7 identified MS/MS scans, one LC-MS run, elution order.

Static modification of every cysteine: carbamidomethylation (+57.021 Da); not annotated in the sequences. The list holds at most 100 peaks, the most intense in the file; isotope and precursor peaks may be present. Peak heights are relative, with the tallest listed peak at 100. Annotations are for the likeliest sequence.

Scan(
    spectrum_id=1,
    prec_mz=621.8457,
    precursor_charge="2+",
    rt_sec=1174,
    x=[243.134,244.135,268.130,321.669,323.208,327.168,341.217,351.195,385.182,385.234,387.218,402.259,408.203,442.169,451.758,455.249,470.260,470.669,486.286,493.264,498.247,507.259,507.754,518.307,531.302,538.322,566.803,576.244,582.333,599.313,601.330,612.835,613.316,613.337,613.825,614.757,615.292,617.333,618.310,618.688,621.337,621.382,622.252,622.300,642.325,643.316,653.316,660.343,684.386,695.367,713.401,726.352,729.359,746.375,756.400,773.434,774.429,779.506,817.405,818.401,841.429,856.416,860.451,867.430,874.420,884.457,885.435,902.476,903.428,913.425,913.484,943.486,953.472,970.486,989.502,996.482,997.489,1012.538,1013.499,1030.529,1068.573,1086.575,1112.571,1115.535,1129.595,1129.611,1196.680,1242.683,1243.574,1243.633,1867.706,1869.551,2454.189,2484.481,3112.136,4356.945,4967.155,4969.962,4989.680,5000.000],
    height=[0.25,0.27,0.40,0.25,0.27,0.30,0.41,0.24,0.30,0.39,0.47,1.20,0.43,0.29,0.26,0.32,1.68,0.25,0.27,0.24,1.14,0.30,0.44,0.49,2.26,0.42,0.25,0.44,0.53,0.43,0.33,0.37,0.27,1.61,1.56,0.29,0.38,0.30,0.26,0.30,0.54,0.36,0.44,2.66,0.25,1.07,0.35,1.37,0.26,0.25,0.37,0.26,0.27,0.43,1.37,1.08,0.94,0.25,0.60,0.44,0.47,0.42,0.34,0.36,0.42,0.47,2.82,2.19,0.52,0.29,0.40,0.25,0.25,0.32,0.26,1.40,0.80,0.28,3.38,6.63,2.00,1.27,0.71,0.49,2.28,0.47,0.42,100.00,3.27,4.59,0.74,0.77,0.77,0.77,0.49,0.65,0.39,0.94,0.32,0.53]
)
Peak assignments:
402.259: y3 +ARR
531.302: y4 +E
660.343: y5 +E
773.434: y6 +I
387.218: y6^2+
902.476: y7 +E
1030.529: y8 +Q
1129.595: y9 +V
341.217: b3 +IVQ
470.260: b4 +E
841.429: b7 +IEE
1068.573: b9 +AR
385.234: y3-NH3
642.325: y5-H2O
643.316: y5-NH3
321.669: y5-H2O^2+
756.400: y6-NH3
884.457: y7-H2O
885.435: y7-NH3
1012.538: y8-H2O
1013.499: y8-NH3
507.259: y8-NH3^2+
1112.571: y9-NH3
323.208: b3-H2O
695.367: b6-NH3
612.835: p-H2O^2+
613.337: p-NH3^2+
1242.683: p
Assignment: IVQEIEEARR [0.99]
Calculated monoisotopic mass: 1241.6728 Da | Precursor error: +3.3 ppm | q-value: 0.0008

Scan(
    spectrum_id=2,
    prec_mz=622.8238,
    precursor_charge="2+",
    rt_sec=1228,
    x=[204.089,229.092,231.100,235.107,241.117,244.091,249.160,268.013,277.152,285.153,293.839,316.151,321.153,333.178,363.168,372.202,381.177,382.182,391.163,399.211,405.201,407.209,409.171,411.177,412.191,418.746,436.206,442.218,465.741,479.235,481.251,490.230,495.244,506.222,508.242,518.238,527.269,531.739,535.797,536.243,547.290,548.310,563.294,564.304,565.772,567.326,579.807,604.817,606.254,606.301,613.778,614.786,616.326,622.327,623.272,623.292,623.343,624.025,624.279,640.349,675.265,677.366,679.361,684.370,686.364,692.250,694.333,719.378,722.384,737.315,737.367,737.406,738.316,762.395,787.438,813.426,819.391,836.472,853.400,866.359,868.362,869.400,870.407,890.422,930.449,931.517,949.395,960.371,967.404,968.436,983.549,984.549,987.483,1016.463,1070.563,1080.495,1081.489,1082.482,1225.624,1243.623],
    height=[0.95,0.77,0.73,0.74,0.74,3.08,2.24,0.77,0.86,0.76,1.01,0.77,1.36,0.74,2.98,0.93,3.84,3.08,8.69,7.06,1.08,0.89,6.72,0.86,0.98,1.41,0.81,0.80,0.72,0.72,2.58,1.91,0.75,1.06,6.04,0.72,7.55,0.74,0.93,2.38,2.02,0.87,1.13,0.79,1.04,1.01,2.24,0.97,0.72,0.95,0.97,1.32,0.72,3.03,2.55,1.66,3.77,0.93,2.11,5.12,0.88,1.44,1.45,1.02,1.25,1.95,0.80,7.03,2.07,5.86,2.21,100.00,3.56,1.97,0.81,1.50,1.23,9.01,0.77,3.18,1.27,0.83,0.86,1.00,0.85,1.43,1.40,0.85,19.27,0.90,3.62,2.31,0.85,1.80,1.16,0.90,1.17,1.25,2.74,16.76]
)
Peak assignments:
399.211: y3 +HSR
527.269: y4 +Q
640.349: y5 +L
737.406: y6 +P
836.472: y7 +V
418.746: y7^2+
983.549: y8 +F
1070.563: y9 +S
535.797: y9^2+
409.171: b4
508.242: b5 +V
244.091: b3-H2O
391.163: b4-H2O
490.230: b5-H2O
381.177: a4
235.107: internal SF
563.294: internal PLQHS
984.549: y8 isotope
Assignment: SSSFVPLQHSR [0.99]
Calculated monoisotopic mass: 1243.6309 Da | Precursor error: +1.7 ppm | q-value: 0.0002

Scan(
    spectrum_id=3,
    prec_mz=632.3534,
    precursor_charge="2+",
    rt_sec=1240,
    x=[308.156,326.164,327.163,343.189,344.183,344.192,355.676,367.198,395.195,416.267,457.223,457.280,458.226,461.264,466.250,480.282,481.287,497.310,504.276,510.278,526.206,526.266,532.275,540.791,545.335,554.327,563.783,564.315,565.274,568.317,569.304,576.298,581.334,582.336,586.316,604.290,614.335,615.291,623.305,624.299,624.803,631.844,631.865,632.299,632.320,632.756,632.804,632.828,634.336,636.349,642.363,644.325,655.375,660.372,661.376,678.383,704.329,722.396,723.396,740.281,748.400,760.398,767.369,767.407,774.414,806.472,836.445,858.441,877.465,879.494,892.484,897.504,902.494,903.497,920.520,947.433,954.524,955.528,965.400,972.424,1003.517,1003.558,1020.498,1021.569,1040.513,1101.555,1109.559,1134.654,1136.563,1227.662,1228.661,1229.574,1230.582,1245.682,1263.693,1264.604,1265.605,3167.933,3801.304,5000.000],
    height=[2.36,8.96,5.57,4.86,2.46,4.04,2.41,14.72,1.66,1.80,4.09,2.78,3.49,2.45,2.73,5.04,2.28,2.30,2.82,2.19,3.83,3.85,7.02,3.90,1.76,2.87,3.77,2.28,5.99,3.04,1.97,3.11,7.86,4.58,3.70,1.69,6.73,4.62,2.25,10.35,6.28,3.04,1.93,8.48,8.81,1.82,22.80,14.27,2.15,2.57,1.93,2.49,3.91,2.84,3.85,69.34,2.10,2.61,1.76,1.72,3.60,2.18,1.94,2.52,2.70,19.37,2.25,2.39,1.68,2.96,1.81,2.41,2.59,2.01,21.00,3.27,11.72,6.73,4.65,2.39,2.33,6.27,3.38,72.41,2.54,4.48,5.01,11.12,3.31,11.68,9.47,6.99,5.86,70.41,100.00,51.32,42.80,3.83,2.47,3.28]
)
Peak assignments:
367.198: y3 +GYK
480.282: y4 +I
581.334: y5 +T
678.383: y6 +P
806.472: y7 +K
920.520: y8 +N
1021.569: y9 +T
1134.654: y10 +I
344.183: b3 +EIT
586.316: b5 +NK
897.504: b8 +PTI
954.524: b9 +G
660.372: y6-H2O
1003.558: y9-H2O
879.494: b8-H2O
1263.693: p
344.192: internal TNK
457.280: internal ITNK
532.275: internal PTIGY
481.287: y4 isotope
582.336: y5 isotope
955.528: b9 isotope
Assignment: EITNKPTIGYK [0.99]
Calculated monoisotopic mass: 1262.6871 Da | Precursor error: +4.1 ppm | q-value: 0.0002

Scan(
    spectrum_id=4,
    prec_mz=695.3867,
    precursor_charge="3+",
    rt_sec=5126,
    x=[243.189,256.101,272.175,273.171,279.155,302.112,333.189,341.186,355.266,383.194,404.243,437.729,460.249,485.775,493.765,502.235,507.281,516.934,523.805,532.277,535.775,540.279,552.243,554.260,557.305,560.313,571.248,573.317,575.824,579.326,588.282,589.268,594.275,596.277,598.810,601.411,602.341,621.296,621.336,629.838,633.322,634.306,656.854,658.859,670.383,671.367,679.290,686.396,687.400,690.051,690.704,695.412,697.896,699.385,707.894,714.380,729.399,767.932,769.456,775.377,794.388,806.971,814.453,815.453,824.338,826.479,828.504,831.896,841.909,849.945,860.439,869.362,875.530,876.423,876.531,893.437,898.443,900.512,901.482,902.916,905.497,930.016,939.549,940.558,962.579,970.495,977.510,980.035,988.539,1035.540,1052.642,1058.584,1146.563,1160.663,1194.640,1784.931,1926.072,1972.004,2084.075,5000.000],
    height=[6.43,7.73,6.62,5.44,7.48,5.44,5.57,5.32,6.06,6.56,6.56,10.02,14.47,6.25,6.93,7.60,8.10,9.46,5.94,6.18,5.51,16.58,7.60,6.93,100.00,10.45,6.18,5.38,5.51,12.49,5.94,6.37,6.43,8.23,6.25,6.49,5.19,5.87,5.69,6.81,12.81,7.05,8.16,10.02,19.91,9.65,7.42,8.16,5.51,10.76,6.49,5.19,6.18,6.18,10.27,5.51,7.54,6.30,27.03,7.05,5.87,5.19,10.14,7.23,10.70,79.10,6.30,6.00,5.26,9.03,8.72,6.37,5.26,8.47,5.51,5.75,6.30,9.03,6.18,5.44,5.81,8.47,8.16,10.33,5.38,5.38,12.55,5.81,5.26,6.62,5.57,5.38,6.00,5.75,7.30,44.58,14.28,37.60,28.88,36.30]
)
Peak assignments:
460.249: y4
557.305: y5 +P
279.155: y5^2+
670.383: y6 +L
769.456: y7 +V
826.479: y8 +G
939.549: y9 +L
1052.642: y10 +L
1926.072: y17
629.838: b11^2+
707.894: b13^2+ +GV
540.279: y5-NH3
621.336: b11-NH3^2+
699.385: b13-NH3^2+
383.194: internal PPTS
Assignment: GTPFKPFEQLLGVLPPTSR [0.90]
Calculated monoisotopic mass: 2083.1466 Da | Precursor error: -4.0 ppm | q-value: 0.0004

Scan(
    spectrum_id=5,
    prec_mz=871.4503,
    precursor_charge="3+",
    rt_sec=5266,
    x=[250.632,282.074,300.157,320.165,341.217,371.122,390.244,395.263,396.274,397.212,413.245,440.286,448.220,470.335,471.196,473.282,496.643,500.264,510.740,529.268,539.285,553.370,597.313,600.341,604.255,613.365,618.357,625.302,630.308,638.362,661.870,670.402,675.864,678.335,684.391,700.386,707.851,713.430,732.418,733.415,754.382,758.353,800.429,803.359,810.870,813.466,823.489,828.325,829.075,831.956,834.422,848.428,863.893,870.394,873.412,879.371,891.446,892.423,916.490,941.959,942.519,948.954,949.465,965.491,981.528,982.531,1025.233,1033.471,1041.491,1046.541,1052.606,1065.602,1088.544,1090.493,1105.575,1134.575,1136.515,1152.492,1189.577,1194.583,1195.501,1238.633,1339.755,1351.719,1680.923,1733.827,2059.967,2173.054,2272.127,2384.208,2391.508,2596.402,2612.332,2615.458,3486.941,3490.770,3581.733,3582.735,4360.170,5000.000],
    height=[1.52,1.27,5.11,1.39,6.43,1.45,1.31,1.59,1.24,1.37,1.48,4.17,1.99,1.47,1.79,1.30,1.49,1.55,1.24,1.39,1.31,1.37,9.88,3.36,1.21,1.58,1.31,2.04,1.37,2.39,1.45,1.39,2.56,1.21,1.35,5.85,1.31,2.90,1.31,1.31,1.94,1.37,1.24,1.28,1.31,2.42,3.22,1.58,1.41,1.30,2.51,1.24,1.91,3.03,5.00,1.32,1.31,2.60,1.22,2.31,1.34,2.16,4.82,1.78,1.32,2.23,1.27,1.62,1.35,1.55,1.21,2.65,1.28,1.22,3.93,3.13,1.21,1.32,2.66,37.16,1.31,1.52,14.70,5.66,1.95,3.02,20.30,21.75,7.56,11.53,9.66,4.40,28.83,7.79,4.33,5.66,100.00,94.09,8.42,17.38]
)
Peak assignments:
754.382: y6
891.446: y7 +H
510.740: y8^2+ +E
810.870: y13^2+
1733.827: y14 +L
948.954: y15^2+ +Y
2059.967: y16 +Y
2173.054: y17 +I
2272.127: y18 +V
341.217: b3 +LNL
440.286: b4 +V
553.370: b5 +I
965.491: b16^2+
873.412: y7-H2O
2612.332: p
Assignment: LNLVIYYLKEDDLEHAYELMK [0.99]
Calculated monoisotopic mass: 2611.3244 Da | Precursor error: +1.8 ppm | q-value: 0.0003

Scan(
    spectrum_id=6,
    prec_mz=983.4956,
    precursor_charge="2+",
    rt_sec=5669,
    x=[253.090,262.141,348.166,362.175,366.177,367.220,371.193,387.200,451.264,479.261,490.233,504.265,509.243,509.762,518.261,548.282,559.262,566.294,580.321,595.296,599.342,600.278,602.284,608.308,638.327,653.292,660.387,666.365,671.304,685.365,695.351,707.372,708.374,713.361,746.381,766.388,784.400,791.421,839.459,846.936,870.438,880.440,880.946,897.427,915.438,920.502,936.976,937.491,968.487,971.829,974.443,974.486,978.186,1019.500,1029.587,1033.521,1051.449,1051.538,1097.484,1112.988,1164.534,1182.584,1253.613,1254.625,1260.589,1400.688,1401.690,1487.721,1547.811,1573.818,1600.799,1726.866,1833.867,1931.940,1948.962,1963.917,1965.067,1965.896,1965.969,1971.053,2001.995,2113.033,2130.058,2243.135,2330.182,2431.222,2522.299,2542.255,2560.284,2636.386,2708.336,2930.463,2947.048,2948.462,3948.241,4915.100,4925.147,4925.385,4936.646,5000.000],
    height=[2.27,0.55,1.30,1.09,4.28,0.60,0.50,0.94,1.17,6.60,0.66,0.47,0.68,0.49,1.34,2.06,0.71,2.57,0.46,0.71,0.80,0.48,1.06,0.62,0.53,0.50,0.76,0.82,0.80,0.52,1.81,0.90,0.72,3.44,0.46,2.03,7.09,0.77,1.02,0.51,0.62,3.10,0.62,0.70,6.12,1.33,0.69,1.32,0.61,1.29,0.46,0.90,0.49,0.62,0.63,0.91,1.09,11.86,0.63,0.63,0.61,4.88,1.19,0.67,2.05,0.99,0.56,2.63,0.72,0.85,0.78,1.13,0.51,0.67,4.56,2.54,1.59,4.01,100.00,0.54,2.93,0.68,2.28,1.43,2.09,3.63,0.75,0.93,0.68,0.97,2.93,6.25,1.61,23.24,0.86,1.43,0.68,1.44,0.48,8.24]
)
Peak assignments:
660.387: y5
791.421: y6 +M
1051.538: y8 +PY
1182.584: y9 +M
1253.613: y10 +A
1400.688: y11 +F
1487.721: y12 +S
1600.799: y13 +I
253.090: b2 +HD
366.177: b3 +I
479.261: b4 +I
566.294: b5 +S
713.361: b6 +F
784.400: b7 +A
915.438: b8 +M
348.166: b3-H2O
548.282: b5-H2O
695.351: b6-H2O
766.388: b7-H2O
897.427: b8-H2O
451.264: a4
685.365: a6
974.486: p-H2O^2+
1965.969: p
1254.625: y10 isotope
1401.690: y11 isotope
Assignment: HDIISFAMPYMIQIMR [0.90]
Calculated monoisotopic mass: 1964.9675 Da | Precursor error: +4.7 ppm | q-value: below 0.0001
Another precursor seems to contribute: QLFETSLQELGQQSVEIFYLHAPDR (3+, m/z 983.50): y3 387.200, b4 518.261, y5 595.296, y6 708.374, y17 2001.995, y18 2130.058, y19 2243.135, y20 2330.182, y21 2431.222

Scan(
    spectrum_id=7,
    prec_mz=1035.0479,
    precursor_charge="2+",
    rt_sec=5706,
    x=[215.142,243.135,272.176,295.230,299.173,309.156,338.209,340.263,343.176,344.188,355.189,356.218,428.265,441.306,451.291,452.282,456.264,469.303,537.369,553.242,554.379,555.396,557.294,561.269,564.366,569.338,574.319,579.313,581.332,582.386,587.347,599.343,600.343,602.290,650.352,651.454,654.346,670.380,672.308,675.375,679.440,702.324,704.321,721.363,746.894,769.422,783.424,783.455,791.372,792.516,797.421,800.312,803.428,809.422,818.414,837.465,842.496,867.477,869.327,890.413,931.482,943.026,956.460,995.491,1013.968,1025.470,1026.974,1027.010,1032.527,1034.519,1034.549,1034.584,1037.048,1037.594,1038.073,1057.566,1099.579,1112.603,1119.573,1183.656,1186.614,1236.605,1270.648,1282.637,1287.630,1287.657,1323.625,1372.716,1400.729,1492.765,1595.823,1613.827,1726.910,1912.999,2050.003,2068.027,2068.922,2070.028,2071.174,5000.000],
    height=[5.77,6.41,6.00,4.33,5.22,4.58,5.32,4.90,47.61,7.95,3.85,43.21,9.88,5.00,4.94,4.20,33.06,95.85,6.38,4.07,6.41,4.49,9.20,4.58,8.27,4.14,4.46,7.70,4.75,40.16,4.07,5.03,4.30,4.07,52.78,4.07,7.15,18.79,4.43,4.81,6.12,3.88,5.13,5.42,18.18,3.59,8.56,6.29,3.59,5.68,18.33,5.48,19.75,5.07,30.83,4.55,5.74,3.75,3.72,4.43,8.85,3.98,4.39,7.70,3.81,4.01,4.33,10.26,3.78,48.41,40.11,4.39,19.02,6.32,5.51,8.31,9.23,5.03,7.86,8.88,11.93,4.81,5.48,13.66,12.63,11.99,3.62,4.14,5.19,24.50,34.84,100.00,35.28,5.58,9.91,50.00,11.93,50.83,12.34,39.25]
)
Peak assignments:
650.352: y6
797.421: y7 +F
1057.566: y9 +FL
1186.614: y10 +E
1287.657: y11 +T
1613.827: y14 +PTQ
1726.910: y15 +L
1912.999: y16 +W
343.176: b3 +GVW
456.264: b4 +L
1270.648: y11-NH3
1595.823: y14-H2O
995.491: b9-NH3
428.265: a4
704.321: internal PTQTEF
Assignment: GVWLPTQTEFLFPSFATK [0.90]
Calculated monoisotopic mass: 2068.0670 Da | Precursor error: +6.9 ppm | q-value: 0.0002

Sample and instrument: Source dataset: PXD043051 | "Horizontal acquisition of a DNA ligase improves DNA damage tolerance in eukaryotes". Derived from Adineta vaga. Recorded for this sample: material: whole animal soluble protein extract. The digest was prepared with trypsin. The spectra were recorded on timsTOF Pro.